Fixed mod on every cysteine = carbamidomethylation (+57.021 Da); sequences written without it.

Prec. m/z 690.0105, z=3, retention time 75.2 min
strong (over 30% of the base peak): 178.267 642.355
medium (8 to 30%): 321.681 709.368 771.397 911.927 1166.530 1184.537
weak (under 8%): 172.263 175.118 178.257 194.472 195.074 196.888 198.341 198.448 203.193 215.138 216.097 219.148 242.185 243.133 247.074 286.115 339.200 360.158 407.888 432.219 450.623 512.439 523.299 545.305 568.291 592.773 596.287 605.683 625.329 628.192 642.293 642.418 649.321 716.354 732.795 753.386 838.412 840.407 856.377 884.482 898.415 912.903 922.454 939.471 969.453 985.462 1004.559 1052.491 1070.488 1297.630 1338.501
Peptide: MDIVHLMETNIEPLQER (prob. 99%)
PTMs: none; Chemical formula: C88H146N24O29S2; Theoretical neutral mass: 2067.0129 Da; Matched intensity: 68%; Cleavages seen: 13 of 16; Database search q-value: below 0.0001; Neutral mass: 2067.010 Da; Order not shown by the fragments: M1-D2, V4-H5, Q15-E16
Fragment assignments: 175.12 y1, 215.14 internal-IE-CO, 216.10 internal-TN, 243.13 internal-IE, 247.07 b2, 321.68 y5^2, 339.20 internal-PLQ, 360.16 b3, 432.22 y3, 545.31 y4, 568.29 a5, 592.77 b10^2, 596.29 b5, 625.33 y5-NH3, 642.36 y5, 649.32 b11^2, 709.37 b6, 753.39 y6-H2O, 771.40 y6, 840.41 b7, 884.48 y7, 969.45 b8, 1052.49 b9-H2O, 1070.49 b9, 1166.53 b10-H2O, 1184.54 b10, 1297.63 b11

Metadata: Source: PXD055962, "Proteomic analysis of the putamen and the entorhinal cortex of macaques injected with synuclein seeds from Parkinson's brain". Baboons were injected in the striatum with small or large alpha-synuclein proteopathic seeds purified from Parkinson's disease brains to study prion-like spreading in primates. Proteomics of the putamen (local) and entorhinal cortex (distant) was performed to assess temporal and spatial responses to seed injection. Conditions of this sample: organism: Papio (baboon). The proteins underwent trypsin digestion. Instrument: Orbitrap Fusion Lumos; fragmentation: HCD.